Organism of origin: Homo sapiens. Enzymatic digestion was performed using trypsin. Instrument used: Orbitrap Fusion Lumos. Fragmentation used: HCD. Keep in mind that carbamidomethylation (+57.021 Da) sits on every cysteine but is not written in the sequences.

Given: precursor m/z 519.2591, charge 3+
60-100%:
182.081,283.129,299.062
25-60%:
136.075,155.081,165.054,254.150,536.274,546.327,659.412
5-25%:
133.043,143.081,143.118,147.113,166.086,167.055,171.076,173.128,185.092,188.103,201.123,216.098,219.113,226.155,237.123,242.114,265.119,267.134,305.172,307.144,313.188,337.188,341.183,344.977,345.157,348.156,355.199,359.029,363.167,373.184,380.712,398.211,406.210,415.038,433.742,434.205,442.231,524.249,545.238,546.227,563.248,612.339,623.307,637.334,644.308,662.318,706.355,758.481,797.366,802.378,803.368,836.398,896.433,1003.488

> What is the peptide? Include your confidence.
1. NTFAEVTGLSPGVTY 0.99

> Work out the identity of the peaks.
Y immonium	136.075
y1	182.081
a2	188.103
b2	216.098
int SPG	242.114
int PGV	254.150
y2-H2O	265.119
y2	283.129
int SPGV	341.183
b3-H2O	345.157
int FAE	348.156
int GLSP	355.199
b3	363.167
a4	406.210
b4	434.205
y5	536.274
b5-H2O	545.238
b5-NH3	546.227
b5	563.248
y6	623.307
b6-H2O	644.308
b6	662.318
b8-H2O	802.378
b8-NH3	803.368

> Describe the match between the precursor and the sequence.
The calculated m/z is 519.2595, so the error is -0.7 ppm.

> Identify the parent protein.
Fibronectin (FN1, P02751), residues 959 to 973.

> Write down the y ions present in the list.
y1, y2, y5 and y6.

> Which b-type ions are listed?
b2, b3, b4, b5 and b6.